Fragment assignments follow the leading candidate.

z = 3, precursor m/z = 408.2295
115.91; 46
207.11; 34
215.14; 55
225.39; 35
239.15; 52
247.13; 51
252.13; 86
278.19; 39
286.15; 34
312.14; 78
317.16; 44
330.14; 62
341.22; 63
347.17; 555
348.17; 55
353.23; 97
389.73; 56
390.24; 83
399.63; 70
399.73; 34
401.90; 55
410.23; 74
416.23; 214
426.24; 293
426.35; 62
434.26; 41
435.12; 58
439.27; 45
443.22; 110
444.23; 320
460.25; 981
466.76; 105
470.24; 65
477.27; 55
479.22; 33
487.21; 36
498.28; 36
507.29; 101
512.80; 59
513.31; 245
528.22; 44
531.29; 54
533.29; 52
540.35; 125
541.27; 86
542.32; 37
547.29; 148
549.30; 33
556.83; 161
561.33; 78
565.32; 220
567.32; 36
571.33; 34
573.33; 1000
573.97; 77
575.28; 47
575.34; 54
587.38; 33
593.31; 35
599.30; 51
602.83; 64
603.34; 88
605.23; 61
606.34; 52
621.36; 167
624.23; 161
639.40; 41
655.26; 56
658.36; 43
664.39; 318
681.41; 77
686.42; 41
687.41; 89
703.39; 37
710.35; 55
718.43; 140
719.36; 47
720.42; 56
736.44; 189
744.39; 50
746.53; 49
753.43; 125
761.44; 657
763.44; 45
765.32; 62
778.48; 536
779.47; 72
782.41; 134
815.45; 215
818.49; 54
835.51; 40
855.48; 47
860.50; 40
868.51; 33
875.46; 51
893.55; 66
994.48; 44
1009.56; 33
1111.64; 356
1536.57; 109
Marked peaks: 761.44 [y7-NH3] | 778.48 [y7] | 1111.64 [y10] | 664.39 [y6-NH3] | 426.24 [y4] | 565.32 [y5-NH3] | 353.23 [internal-PVR] | 252.13 [internal-PGP] | 681.41 [y6] | 341.22 [y6^2] | 512.80 [y9^2] | 389.73 [y7^2] | 439.27 [y8^2] | 860.50 [y8-NH3]
Proposed sequence: (pyro)-QSFVPVRPGPR
Assignment confidence: near certain
Competing matches: n/a
Mods: cyclisation to pyroglutamate on the N-terminus
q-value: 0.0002
Protein match: Protein-glutamine gamma-glutamyltransferase K (TGM1, P22735)
Neutral mass: 1221.667 Da
Residues the ladder does not order: V6-R7, P8-R11

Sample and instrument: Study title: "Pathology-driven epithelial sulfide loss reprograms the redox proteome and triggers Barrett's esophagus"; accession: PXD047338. Source species: Homo sapiens. Recorded for this sample: material: esophageal biopsy. The sample was digested using trypsin. The instrument used was timsTOF Pro 2.